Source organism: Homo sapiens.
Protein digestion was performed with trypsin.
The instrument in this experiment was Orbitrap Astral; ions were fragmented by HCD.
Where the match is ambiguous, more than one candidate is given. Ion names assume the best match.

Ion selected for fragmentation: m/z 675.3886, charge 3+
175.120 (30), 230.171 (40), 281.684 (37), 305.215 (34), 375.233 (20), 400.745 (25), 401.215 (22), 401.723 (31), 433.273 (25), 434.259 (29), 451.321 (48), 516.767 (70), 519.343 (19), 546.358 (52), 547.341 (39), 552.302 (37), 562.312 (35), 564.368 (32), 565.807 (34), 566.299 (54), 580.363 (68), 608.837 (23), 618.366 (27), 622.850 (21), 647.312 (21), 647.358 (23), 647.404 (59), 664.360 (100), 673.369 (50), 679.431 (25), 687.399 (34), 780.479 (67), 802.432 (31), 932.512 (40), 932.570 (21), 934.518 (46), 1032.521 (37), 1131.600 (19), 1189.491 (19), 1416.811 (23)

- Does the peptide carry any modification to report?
  Yes, the peptide is modified: a TMTpro tag on the N-terminus and a TMTpro tag on K12.

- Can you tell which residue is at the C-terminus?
  K (lysine).

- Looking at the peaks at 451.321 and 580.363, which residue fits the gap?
  They sit 129.042 apart, and that matches glutamate (E) (residue mass 129.043).

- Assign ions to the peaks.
  451.32 -> y(1) +K(+304.21), 580.36 -> y(2) +E, 679.43 -> y(3) +V, 780.48 -> y(4) +T, 802.43 -> b(4), 401.72 -> b(4)^2, 1032.52 -> b(6) +TE, 516.77 -> b(6)^2, 1131.60 -> b(7) +V, 566.30 -> b(7)^2, 622.85 -> b(8)^2 +I, 673.37 -> b(9)^2 +T, 281.68 -> y(2)-18^2, 664.36 -> b(9)-18^2, 305.22 -> tag ion

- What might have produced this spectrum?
  (+304.21)-REPDTEVITVEK(+304.21)
Posterior probability: 0.99
Close rivals: none close